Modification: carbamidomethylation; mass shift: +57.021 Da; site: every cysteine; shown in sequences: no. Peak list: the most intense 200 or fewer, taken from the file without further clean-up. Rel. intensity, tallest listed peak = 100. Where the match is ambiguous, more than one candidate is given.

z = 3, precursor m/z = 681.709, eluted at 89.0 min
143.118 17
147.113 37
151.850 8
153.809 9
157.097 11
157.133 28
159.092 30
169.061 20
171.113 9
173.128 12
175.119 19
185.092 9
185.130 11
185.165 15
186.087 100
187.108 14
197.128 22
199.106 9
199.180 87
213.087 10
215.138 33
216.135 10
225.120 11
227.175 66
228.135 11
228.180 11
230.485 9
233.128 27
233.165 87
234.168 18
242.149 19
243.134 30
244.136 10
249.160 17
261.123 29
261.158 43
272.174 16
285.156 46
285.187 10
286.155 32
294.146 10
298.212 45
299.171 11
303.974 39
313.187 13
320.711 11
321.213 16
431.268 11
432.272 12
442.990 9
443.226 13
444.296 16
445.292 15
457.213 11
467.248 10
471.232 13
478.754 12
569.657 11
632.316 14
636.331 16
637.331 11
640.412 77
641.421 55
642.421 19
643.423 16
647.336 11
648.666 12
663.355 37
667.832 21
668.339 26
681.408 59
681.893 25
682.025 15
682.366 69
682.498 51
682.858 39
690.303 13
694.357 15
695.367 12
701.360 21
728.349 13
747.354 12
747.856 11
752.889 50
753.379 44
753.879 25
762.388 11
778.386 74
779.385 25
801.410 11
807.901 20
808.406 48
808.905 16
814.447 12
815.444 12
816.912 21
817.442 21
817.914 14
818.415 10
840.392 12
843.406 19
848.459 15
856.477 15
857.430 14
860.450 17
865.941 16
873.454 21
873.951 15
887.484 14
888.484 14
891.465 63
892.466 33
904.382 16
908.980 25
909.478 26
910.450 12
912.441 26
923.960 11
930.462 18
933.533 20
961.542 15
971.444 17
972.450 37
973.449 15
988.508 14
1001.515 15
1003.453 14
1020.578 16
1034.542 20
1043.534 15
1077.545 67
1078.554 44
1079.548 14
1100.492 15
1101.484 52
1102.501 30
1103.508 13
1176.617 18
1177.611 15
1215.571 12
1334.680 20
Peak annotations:
a(2)	199.180
b(2)	227.175
y(14)²⁺	752.889
y(15)-NH3²⁺	808.406
b(3)	298.212
y(1)	147.113
y(12)²⁺+i	668.339
y(17)²⁺+i	909.478
y(17)²⁺	908.980
y(15)²⁺	816.912
y(16)²⁺	873.454
y(12)²⁺	667.832
y(9)	1034.542
y(15)-H2O²⁺	807.901
internal GIA	242.149
y(15)-NH3²⁺+i	808.905
y(16)²⁺+i	873.951
y(8)	887.484
y(11)²⁺	632.316
y(8)+i	888.484
internal ALQ	313.187
internal LQG	299.171
b(2)+i	228.180
Best hit: LLALQGIANDFPKGEESLK - very strong
Mods: none; Matched intensity: 20%; Bonds covered: 9 of 18; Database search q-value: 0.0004; Observed mass: 2042.105 Da; Stretches of unproven order: G6-I7, N9-D10, P12-L18

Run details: The biological material was derived from Bos taurus. The sample: material: testes parenchyma. The sample was digested using trypsin. Instrument = Q Exactive; fragmentation = HCD.